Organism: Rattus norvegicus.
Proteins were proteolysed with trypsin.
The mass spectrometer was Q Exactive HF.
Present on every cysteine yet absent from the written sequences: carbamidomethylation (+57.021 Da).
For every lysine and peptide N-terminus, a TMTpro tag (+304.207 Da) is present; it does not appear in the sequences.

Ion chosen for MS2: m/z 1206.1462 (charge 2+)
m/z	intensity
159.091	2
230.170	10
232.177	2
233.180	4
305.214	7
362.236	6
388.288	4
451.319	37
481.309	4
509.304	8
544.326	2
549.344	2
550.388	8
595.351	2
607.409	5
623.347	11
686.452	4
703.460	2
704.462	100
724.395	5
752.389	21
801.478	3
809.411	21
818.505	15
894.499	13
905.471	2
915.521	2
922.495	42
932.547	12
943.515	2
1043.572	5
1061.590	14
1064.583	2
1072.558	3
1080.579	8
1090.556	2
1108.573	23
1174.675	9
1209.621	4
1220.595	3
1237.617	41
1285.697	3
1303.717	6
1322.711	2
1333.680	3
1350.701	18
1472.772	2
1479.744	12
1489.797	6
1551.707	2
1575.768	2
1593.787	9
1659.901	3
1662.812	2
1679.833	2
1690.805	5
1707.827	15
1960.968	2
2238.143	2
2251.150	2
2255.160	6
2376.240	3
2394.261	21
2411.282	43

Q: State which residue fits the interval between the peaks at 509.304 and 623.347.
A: Gap: 114.043 | Match: asparagine (N) | Residue mass: 114.043

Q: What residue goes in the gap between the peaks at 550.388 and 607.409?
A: It works out to 57.021, which fits glycine (G) (residue mass 57.021).

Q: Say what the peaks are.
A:
- y1 +K, 451.319
- y2 +V, 550.388
- y3 +G, 607.409
- y4 +P, 704.462
- y5 +N, 818.505
- y6 +N, 932.547
- y7 +E, 1061.590
- y8 +I, 1174.675
- y9 +E, 1303.717
- y10 +W, 1489.797
- y12 +GL, 1659.901
- b1 +G, 362.236
- b2 +F, 509.304
- b3 +N, 623.347
- b4 +E, 752.389
- b5 +G, 809.411
- b6 +L, 922.495
- b7 +W, 1108.573
- b8 +E, 1237.617
- b9 +I, 1350.701
- b10 +E, 1479.744
- b11 +N, 1593.787
- b12 +N, 1707.827
- b15 +PGV, 1960.968
- y4-H2O, 686.452
- y5-NH3, 801.478
- y6-NH3, 915.521
- y7-H2O, 1043.572
- y9-H2O, 1285.697
- y10-NH3, 1472.772
- b6-NH3, 905.471
- b7-H2O, 1090.556
- b8-NH3, 1220.595
- b9-NH3, 1333.680
- b11-H2O, 1575.768
- b12-NH3, 1690.805
- a2, 481.309
- a3, 595.351
- a4, 724.395
- a6, 894.499
- a7, 1080.579
- a8, 1209.621
- a9, 1322.711
- a12, 1679.833
- precursor, 2411.282
- imm W, 159.091
- intact tag, 305.214

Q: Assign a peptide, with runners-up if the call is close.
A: {"GFNEGLWEIENNPGVK": "confident, 99%"}

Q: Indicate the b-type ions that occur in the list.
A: b1, b2, b3, b4, b5, b6, b7, b8, b9, b10, b11, b12 and b15.

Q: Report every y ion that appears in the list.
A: y1, y2, y3, y4, y5, y6, y7, y8, y9, y10 and y12.

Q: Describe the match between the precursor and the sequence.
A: Taking 1206.1462 as the calculated m/z, the error equals 0.0 ppm.